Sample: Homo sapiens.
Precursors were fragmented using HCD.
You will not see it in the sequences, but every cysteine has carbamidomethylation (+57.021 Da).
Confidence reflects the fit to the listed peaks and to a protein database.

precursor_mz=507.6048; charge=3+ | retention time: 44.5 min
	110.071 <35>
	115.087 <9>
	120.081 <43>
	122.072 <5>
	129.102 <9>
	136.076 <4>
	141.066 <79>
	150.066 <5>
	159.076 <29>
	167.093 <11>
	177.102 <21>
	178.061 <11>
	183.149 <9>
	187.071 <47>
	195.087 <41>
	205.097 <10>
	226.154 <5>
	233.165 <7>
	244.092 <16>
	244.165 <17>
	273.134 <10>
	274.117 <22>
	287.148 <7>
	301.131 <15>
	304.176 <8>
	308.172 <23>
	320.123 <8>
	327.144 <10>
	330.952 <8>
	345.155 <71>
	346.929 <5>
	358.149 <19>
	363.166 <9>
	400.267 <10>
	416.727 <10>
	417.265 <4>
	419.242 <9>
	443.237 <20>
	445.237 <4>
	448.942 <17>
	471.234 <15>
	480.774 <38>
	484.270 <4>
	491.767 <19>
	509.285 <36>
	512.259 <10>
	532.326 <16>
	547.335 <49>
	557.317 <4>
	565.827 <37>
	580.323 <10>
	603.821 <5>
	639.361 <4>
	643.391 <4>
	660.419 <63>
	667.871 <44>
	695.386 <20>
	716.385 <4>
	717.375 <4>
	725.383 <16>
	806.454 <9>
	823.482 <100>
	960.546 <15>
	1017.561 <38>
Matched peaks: y2 = 244.165, y3 = 400.267, y4 = 547.335, y5 = 660.419, y6 = 823.482, y7 = 960.546, y7++ = 480.774, y8 = 1017.561, y8++ = 509.285, y9++ = 565.827, y10++ = 639.361, y11++ = 667.871, y12++ = 725.383, b2 = 187.071, b3 = 244.092, y1-H2O = 129.102, y2-H2O = 226.154, y5-NH3 = 643.391, y6-NH3 = 806.454, y9-NH3++ = 557.317, y12-H2O++ = 716.385, a2 = 159.076, GH-CO internal = 167.093, GF-CO internal = 177.102, GH internal = 195.087, GF internal = 205.097, HY-CO internal = 273.134, HY internal = 301.131, FR internal = 304.176, IGH internal = 308.172, DGF internal = 320.123, GHY internal = 358.149, IGHY internal = 471.234, YIFR internal = 580.323, H immonium = 110.071, F immonium = 120.081, Y immonium = 136.076
Assignment: ADGFIGHYIFRPK
ID confidence: almost certain
Modified residues: none | Monoisotopic mass: 1519.7936 Da | Mass error: -0.7 ppm | Source protein: Procollagen C-endopeptidase enhancer 2 (PCOLCE2, Q9UKZ9) | Organism: Homo sapiens | Neutral mass: 1519.793 Da